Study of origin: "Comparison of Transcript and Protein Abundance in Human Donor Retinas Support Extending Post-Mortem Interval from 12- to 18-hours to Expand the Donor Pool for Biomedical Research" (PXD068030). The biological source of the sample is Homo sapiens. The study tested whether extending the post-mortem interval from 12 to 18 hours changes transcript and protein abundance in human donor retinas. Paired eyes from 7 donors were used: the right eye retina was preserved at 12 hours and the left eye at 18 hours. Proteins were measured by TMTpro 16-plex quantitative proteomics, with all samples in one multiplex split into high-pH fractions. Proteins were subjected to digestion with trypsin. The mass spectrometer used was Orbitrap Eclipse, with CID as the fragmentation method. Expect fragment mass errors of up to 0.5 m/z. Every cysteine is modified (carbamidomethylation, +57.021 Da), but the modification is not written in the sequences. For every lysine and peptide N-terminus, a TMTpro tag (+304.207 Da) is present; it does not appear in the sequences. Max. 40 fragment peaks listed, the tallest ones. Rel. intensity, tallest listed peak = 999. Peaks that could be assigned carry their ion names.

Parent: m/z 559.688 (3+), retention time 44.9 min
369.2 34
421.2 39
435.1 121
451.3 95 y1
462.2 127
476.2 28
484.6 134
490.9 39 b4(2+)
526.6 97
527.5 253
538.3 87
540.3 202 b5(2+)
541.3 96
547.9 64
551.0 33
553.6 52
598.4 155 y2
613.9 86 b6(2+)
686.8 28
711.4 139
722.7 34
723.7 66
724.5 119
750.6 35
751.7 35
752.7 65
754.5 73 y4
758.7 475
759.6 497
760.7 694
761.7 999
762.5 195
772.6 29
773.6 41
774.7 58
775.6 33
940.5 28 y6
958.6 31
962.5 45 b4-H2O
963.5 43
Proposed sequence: KGEGVFK
Confidence: 0.90
PTMs: only the fixed ones; Formula: C59[13C]21H132N12[15N]6O19; Matched intensity: 13%; Bond coverage: 5 of 6; Observed mass: 1676.042 Da; Residues whose order the peaks leave open: G2-E3